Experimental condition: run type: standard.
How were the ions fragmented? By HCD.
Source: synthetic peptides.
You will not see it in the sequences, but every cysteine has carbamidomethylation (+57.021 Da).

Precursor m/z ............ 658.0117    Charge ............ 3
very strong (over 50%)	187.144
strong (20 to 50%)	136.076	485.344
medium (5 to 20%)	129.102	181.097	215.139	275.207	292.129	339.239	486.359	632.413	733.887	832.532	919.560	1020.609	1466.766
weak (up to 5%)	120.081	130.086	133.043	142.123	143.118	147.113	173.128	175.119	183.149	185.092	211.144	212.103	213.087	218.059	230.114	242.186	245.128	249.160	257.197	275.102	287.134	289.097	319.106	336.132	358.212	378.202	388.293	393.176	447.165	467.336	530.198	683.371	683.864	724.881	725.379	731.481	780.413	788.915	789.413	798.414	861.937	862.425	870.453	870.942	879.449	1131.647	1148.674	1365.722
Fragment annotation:
m/z 120.081: immonium F
m/z 129.102: y1-18
m/z 130.086: y1-17
m/z 133.043: immonium C(cam)
m/z 136.076: immonium Y
m/z 147.113: y1
m/z 183.149: int(PL-28)
m/z 187.144: a2
m/z 211.144: int(PL)
m/z 212.103: int(QT-18)
m/z 215.139: b2
m/z 218.059: int(GC)
m/z 230.114: int(QT)
m/z 242.186: int(LK)
m/z 245.128: int(FP)
m/z 257.197: y2-18
m/z 275.207: y2
m/z 287.134: int(QTG)
m/z 289.097: int(CQ)
m/z 292.129: int(YQ)
m/z 319.106: int(TGC)
m/z 339.239: int(PLK)
m/z 358.212: int(FPL)
m/z 378.202: b3
m/z 388.293: y3
m/z 393.176: int(YQT)
m/z 447.165: int(QTGC)
m/z 467.336: y4-18
m/z 485.344: y4
m/z 632.413: y5
m/z 724.881: y13-18^2
m/z 725.379: y13-17^2
m/z 731.481: y6
m/z 733.887: y13^2
m/z 788.915: y14-18^2
m/z 789.413: y14-18^2 M+1
m/z 832.532: y7
m/z 870.942: y15-17^2
m/z 879.449: y15^2
m/z 919.560: y8
m/z 1020.609: y9
m/z 1131.647: y10-17
m/z 1148.674: y10
m/z 1365.722: y12
m/z 1466.766: y13
Peptide call: TIYQTGCQTSTVFPLKK
Estimated confidence: 0.99
Modified residues: only the fixed ones
Matched intensity: 88%
Measured neutral mass: 1971.013 Da
Order not shown by the fragments: T1-I2, G6-C7